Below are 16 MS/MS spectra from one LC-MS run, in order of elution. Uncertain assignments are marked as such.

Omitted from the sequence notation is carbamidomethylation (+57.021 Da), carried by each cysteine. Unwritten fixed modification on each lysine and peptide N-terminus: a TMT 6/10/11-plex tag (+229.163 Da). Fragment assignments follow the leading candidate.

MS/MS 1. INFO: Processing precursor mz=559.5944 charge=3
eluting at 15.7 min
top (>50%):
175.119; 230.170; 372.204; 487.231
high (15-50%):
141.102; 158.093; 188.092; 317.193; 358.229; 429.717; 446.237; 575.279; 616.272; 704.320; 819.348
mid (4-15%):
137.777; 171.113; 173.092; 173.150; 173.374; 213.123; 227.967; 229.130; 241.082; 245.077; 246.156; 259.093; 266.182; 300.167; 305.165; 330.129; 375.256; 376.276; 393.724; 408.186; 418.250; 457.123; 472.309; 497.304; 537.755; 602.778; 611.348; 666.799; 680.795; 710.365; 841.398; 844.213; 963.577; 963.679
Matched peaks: {"y1": 175.12, "tag ion": 230.17, "b4++": 372.20, "b6++": 487.23, "y1-NH3": 158.09, "y3": 317.19, "y5": 575.28, "b5++": 429.72, "y4": 446.24, "b8++": 616.27, "y6": 704.32, "y7": 819.35, "b1": 358.23, "b9++": 680.80, "EE-H2O internal": 241.08, "b2-NH3": 497.30, "y2-NH3": 229.13, "b3-NH3": 611.35, "y2": 246.16, "EE internal": 259.09, "b5-NH3": 841.40, "DE internal": 245.08, "EEA internal": 330.13, "y3-NH3": 300.17}
Best hit: QRNDDDEEEAAR, probability 99%

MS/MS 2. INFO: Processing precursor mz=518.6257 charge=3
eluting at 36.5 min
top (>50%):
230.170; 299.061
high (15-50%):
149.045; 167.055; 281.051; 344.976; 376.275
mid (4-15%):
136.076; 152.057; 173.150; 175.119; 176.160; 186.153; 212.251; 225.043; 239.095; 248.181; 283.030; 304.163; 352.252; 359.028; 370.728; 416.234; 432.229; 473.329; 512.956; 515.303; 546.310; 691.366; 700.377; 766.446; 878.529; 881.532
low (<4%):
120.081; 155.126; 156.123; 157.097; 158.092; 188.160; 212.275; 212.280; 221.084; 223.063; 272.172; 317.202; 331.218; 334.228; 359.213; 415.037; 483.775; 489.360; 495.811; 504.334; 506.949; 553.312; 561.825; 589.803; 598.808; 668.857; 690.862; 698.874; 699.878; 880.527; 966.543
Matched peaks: {"tag ion": 230.17, "y1": 376.28, "b2": 432.23, "parent-NH3+++": 512.96, "y8++": 561.83, "y7": 966.54, "b9++": 589.80, "b1": 317.20, "y8-NH3++": 553.31, "y3": 504.33, "y7++": 483.78}
Best hit: SDRPELTGAK with a sodium ion in place of a proton (+21.982 Da); the site is not settled, probability 40%

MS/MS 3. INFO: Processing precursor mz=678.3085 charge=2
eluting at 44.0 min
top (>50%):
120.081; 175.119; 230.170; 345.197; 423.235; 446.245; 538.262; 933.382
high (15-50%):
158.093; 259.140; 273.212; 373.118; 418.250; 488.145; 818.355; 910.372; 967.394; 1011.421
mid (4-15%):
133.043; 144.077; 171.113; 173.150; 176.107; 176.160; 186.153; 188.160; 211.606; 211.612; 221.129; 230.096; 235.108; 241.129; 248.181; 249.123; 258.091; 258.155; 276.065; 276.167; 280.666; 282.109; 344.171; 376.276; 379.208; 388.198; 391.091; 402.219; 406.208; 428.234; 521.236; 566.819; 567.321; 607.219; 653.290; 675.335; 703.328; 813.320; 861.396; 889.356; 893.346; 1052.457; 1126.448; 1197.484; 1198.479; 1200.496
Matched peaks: {"y3": 423.24, "y1": 175.12, "b1": 345.20, "tag ion": 230.17, "b2": 446.25, "y4": 538.26, "imm(F)": 120.08, "b6": 933.38, "a2": 418.25, "y8": 1011.42, "PCDD internal": 488.15, "b5": 818.36, "y2-NH3": 259.14, "y1-NH3": 158.09, "y7": 910.37, "PCD internal": 373.12, "y2-H2O": 258.16, "CDD internal": 391.09, "PC internal": 258.09, "y2": 276.17, "FT-CO internal": 221.13, "FT internal": 249.12, "b4": 703.33, "y3-NH3": 406.21, "y5": 653.29, "PC-CO internal": 230.10, "y4-NH3": 521.24, "y6": 813.32, "a4": 675.34, "imm(C(cam))": 133.04, "CD internal": 276.07, "y7-NH3": 893.35, "b2-H2O": 428.23}
Best hit: DTPCDDFTR, probability 99%

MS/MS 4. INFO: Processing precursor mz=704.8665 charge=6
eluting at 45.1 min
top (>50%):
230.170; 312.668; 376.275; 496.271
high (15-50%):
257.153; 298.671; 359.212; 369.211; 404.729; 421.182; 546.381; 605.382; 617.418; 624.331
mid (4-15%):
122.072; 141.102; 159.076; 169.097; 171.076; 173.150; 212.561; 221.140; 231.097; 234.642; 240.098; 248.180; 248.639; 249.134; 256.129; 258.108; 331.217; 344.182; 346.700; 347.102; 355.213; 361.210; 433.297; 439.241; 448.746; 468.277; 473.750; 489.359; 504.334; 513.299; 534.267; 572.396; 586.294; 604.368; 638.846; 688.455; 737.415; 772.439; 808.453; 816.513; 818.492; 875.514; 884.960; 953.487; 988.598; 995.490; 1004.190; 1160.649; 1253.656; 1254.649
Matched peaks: {"b3++": 312.67, "b2": 496.27, "y1": 376.28, "tag ion": 230.17, "y3": 546.38, "b1": 359.21, "b4++": 369.21, "y4": 617.42, "b3": 624.33, "b5++": 404.73, "y5": 688.46, "y2": 489.36, "PA-CO internal": 141.10, "a2": 468.28, "b2++": 248.64, "PASSSR internal": 586.29, "CEG internal": 347.10, "PA internal": 169.10, "b4": 737.42, "b6-H2O++": 439.24, "EGA internal": 258.11, "EGA-H2O internal": 240.10, "a1": 331.22, "y7": 816.51, "TE internal": 231.10, "b5": 808.45, "PAS internal": 256.13, "AS internal": 159.08}
Best hit: EHQLASSTEPASSSRPPSQPPVPRPEHCEGAAAGLK selected as M+3, probability 90%

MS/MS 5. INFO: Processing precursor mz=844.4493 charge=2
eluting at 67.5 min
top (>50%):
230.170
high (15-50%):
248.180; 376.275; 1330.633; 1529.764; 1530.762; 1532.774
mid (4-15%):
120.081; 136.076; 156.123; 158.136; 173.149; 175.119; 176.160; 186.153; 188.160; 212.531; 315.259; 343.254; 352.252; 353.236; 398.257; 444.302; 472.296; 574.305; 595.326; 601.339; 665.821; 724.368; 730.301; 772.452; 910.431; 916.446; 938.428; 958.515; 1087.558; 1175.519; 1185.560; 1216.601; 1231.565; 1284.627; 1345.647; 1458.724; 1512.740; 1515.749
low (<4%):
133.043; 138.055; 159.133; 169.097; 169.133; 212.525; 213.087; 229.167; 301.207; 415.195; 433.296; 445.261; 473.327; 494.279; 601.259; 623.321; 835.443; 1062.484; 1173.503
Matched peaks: {"tag ion": 230.17, "y1": 376.28, "y6": 958.52, "y7": 1087.56, "a1": 315.26, "b1": 343.25, "y8": 1216.60, "a6": 910.43, "y9": 1345.65, "imm(F)": 120.08, "b3": 601.34, "b6": 938.43, "b2": 472.30, "a2": 444.30, "parent-H2O++": 835.44}
Best hit: LEEEGEQFVK with a sodium ion in place of a proton (+21.982 Da) (unlocalised), probability 90%

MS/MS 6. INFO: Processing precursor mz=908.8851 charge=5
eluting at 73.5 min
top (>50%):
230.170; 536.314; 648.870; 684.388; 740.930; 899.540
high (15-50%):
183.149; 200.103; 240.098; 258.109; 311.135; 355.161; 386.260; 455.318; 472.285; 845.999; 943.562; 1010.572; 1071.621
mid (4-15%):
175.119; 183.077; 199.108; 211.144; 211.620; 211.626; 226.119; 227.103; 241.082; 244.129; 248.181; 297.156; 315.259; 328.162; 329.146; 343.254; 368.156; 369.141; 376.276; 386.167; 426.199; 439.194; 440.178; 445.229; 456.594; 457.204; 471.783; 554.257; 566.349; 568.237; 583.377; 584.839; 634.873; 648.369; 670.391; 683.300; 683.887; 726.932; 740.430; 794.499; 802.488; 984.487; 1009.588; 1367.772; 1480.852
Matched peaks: {"b9++": 684.39, "b10++": 740.93, "b8++": 648.87, "b6++": 536.31, "y6": 899.54, "tag ion": 230.17, "b5++": 472.29, "PEQ internal": 355.16, "PK internal": 455.32, "b5": 943.56, "b6": 1071.62, "EQ internal": 258.11, "EQ-H2O internal": 240.10, "QA internal": 200.10, "LP-CO internal": 183.15, "EQA-H2O internal": 311.14, "b12++": 846.00, "y7-NH3": 1010.57, "PE internal": 227.10, "QP internal": 226.12, "PEQA internal": 426.20, "QAQ internal": 328.16, "LP internal": 211.14, "PQA internal": 297.16, "EQAQ internal": 457.20, "b10": 1480.85, "y5": 802.49, "QEQ internal": 386.17, "y4": 445.23, "PEQAQ internal": 554.26, "PKPLE internal": 794.50, "QEQ-H2O internal": 368.16, "QPK internal": 583.38, "PE-CO internal": 199.11, "EQA internal": 329.15, "b7++": 584.84, "PEQAQE internal": 683.30, "y7-H2O": 1009.59, "b9": 1367.77}
Best hit: KGSPDQPQALPLPEQAQEQAQEQAQEQVQPKPLES selected as M+1, probability 80%

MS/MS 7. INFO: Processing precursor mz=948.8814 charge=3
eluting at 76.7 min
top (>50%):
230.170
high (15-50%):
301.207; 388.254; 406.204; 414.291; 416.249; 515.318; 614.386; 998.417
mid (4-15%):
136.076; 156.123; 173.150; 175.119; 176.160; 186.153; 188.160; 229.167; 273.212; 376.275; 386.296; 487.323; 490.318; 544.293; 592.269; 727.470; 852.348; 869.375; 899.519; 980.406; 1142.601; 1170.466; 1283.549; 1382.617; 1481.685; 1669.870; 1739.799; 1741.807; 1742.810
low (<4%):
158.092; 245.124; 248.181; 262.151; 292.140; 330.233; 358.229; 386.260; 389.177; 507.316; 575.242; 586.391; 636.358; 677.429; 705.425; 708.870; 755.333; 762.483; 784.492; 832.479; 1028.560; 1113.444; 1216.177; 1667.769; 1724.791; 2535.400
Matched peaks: {"tag ion": 230.17, "b1": 301.21, "b2": 414.29, "y13": 1669.87, "y1": 376.28, "a1": 273.21, "a2": 386.30, "y3": 490.32, "y18++": 1216.18, "a5": 677.43, "b5": 705.43}
Best hit: ALPGHLKPFETLLSQNQGGK, carrying a sodium ion in place of a proton (+21.982 Da) at an undetermined site, probability 40%

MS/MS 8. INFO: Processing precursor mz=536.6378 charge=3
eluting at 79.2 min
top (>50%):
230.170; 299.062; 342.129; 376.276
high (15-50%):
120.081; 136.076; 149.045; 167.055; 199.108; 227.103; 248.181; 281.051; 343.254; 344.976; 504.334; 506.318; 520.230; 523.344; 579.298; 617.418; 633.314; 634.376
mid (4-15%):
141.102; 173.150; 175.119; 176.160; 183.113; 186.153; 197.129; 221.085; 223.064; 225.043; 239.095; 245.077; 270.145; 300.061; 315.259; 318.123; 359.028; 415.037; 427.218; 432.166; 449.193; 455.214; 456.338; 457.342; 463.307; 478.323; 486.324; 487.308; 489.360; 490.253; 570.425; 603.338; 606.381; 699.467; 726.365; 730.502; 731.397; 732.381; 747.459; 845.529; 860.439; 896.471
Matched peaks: {"tag ion": 230.17, "b1": 343.25, "b3": 634.38, "b2": 506.32, "imm(Y)": 136.08, "y5": 633.31, "y4": 520.23, "a1": 315.26, "y1": 175.12, "y6": 732.38, "b4": 747.46, "y2-NH3": 318.12, "y3-NH3": 432.17, "y7": 860.44, "a3": 606.38, "a2": 478.32, "y3": 449.19}
Best hit: IYQLQVLANCR selected as M+1, probability 99%

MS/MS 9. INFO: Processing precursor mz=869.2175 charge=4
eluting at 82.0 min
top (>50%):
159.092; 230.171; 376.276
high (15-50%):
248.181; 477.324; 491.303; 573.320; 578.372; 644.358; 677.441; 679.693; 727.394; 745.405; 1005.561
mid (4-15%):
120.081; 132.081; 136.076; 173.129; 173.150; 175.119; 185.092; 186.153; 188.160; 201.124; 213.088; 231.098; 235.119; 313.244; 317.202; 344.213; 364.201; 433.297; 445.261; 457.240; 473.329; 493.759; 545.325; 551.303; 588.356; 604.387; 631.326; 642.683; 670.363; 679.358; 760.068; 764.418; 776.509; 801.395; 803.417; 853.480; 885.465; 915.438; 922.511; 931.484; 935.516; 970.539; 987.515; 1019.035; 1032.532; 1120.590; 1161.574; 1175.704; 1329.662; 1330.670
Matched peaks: {"tag ion": 230.17, "imm(W)": 159.09, "y1": 376.28, "b6": 745.41, "b5": 644.36, "b4": 573.32, "y7": 1005.56, "y2": 491.30, "b6-H2O": 727.39, "b3": 445.26, "PH internal": 235.12, "y13++": 970.54, "b9": 1161.57, "y4": 764.42, "PHEKVD internal": 935.52, "y3": 604.39, "b7": 931.48, "y8": 1120.59, "TE-H2O internal": 213.09, "TE internal": 231.10, "y11++": 853.48, "b11-H2O iso1": 1330.67, "a4": 545.33, "b1": 317.20, "b11-H2O": 1329.66, "b8": 1032.53}
Best hit: SGAQATWTEVSWPHEKVDGALCLDK selected as M+1, probability 90%

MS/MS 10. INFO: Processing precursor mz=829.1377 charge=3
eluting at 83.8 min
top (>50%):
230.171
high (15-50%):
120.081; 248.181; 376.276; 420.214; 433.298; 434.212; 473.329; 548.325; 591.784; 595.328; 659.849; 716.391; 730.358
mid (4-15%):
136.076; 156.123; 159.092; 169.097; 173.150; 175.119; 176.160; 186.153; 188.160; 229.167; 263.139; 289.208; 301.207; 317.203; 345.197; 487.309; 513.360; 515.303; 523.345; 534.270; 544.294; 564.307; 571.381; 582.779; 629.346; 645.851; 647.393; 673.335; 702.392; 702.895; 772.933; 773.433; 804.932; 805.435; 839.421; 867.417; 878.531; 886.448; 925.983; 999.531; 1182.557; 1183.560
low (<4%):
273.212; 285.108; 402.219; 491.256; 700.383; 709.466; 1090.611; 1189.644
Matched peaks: {"tag ion": 230.17, "y2": 433.30, "y1": 376.28, "b8++": 659.85, "b7++": 595.33, "imm(F)": 120.08, "b9++": 716.39, "y3": 548.33, "b1": 317.20, "b10++ iso1": 773.43, "y4": 647.39, "b10++": 772.93, "a1": 289.21, "b7": 1189.64}
Best hit: SPSKESDELIFFVN(+0.98)GK, probability 80%

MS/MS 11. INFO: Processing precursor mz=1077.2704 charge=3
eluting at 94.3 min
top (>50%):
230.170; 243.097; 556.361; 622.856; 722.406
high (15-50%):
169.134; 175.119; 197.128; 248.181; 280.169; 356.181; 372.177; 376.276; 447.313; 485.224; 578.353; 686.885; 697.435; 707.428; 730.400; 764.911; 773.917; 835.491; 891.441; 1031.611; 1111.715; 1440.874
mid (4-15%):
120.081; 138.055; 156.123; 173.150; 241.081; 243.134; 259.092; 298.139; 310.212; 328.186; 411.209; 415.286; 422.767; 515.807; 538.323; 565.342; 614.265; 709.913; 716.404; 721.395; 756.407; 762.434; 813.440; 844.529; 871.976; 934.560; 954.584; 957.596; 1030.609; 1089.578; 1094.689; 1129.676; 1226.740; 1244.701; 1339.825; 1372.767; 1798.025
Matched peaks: {"tag ion": 230.17, "b6++": 622.86, "y5": 722.41, "y1": 376.28, "y6": 835.49, "b9-H2O++": 764.91, "b7++": 686.89, "b8++": 730.40, "b9++": 773.92, "y2": 447.31, "y8": 1031.61, "y3": 578.35, "b4++": 515.81, "b8-H2O++": 721.40, "b6": 1244.70, "PVL internal": 310.21, "b5++": 565.34, "b4": 1030.61, "b11++": 871.98, "y7": 934.56, "b3": 844.53, "b3++": 422.77, "b7": 1372.77, "b10-H2O++": 813.44, "PVLLD internal": 538.32, "b5": 1129.68}
Best hit: EKQWVDQSSPVLLDNPVLGSMAK selected as M+1, probability 98%

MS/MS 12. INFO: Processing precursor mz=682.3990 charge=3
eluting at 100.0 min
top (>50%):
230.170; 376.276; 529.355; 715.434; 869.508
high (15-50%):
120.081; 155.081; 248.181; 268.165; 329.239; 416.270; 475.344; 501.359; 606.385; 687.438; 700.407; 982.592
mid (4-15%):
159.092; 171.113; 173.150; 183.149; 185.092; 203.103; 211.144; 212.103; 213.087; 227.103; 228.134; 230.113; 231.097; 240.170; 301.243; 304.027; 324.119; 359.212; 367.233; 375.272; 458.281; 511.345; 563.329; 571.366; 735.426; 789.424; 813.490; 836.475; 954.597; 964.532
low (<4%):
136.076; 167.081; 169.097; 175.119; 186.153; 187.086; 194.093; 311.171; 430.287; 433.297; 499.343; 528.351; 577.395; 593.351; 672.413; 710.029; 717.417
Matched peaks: {"y1": 376.28, "b3": 529.36, "b4": 715.43, "tag ion": 230.17, "b6": 869.51, "y2": 475.34, "b2": 416.27, "y3": 606.39, "PG internal": 155.08, "a3": 501.36, "PGL internal": 268.17, "b7": 982.59, "a4": 687.44, "b1": 329.24, "y5": 836.48, "imm(W)": 159.09, "y4": 735.43, "QT-H2O internal": 212.10, "y6": 964.53, "a1": 301.24, "TE internal": 231.10, "b3-H2O": 511.35, "TE-H2O internal": 213.09, "a7": 954.60, "PGLV internal": 367.23, "y4-H2O++": 359.21, "VQ internal": 228.13, "GL internal": 171.11, "TE-CO internal": 203.10, "QT internal": 230.11, "y4-H2O": 717.42}
Best hit: VSLWPGLVQTEMVK, probability 99%

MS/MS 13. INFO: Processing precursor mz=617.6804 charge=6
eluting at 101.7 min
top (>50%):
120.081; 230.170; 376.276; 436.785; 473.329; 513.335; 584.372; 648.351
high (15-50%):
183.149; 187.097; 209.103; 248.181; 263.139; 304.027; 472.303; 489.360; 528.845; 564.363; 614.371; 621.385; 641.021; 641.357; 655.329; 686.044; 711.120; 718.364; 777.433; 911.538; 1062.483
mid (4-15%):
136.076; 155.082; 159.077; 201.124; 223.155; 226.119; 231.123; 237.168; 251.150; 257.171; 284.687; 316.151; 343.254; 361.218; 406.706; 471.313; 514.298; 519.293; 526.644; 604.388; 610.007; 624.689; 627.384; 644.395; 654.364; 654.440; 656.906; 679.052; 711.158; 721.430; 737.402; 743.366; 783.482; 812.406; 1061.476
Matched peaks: {"y1": 376.28, "tag ion": 230.17, "y2": 513.34, "b4++": 436.79, "b15+++": 648.35, "y3": 584.37, "b8++": 621.39, "b5++": 472.30, "b7++": 564.36, "b6++": 528.85, "b16+++": 686.04, "y4": 721.43, "b9++": 656.91, "PGA internal": 226.12, "y4++": 361.22, "LSD internal": 316.15, "y2++": 257.17, "b18+++": 737.40, "y10++": 654.36, "b12+++": 526.64, "b14+++": 610.01}
Best hit: KVADALANAAGHLDDLPGALSALSDLHAHK and a sodium ion in place of a proton (+21.982 Da), position not fixed by the fragments, probability 90%

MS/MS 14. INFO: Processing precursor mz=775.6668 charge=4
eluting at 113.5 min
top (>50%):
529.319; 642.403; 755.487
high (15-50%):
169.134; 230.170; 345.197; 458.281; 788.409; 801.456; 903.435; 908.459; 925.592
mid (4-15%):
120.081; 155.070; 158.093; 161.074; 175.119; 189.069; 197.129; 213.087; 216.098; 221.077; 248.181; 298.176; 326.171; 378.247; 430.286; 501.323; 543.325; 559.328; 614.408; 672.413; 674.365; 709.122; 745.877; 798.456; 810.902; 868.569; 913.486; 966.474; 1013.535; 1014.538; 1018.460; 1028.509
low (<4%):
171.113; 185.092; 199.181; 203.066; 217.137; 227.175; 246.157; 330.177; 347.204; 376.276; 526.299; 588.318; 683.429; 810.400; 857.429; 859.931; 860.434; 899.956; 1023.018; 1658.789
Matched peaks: {"b4": 642.40, "b3": 529.32, "b5": 755.49, "y7": 788.41, "tag ion": 230.17, "b2": 458.28, "b7": 925.59, "y14++": 908.46, "b1": 345.20, "PV-CO internal": 169.13, "y8": 903.44, "y1": 175.12, "y5": 543.33, "DP internal": 213.09, "PV internal": 197.13, "a4": 614.41, "PVEKDD internal": 913.49, "b6": 868.57, "a2": 430.29, "GM-CO internal": 161.07, "PVT internal": 298.18, "y6": 674.37, "y9": 1018.46, "LDP internal": 326.17, "a3": 501.32, "y11++": 745.88, "PVEKD internal": 798.46, "GM internal": 189.07, "y1-NH3": 158.09, "KDD internal": 588.32, "y13++ iso1": 860.43, "y3": 347.20, "PVEK internal": 683.43, "LG internal": 171.11, "y5-NH3": 526.30, "IL internal": 227.18, "y2": 246.16, "y13++": 859.93, "IL-CO internal": 199.18, "DP-CO internal": 185.09, "y3-NH3": 330.18, "y12++": 810.40}
Best hit: DLAILLGMLDPVEKDDN(+0.98)NMPVTAR, probability 98%

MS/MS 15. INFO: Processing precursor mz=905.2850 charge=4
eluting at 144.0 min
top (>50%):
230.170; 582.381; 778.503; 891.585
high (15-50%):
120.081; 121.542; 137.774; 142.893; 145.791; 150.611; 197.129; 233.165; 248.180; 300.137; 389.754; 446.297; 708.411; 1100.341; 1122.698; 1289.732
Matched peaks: {"b4": 582.38, "b6": 778.50, "b7": 891.59, "tag ion": 230.17, "imm(F)": 120.08, "PV internal": 197.13, "y8": 1289.73}
Best hit: VGPVPVLVMSLLFIAAVFMLHIWGKYTR selected as M+2, probability 60%

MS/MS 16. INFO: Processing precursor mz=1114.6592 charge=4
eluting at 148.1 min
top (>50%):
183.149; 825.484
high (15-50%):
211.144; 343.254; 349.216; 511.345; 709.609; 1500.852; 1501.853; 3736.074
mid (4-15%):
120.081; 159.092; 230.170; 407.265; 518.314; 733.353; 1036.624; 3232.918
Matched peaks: {"b5": 825.48, "PI-CO internal": 183.15, "b3": 511.35, "y14 iso1": 1501.85, "PI internal": 211.14, "b1": 343.25, "y14": 1500.85, "imm(F)": 120.08, "tag ion": 230.17, "imm(W)": 159.09}
Best hit: LPAWQPILTAGTVLPTFFIIGLIFIPIGIGIFVTSNNIR selected as M+3, probability 60%

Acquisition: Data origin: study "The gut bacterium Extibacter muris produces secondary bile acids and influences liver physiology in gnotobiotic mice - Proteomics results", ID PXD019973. The analysed material came from Mus musculus. Sample conditions: material: liver. The protease used was trypsin. Which instrument? Q Exactive HF.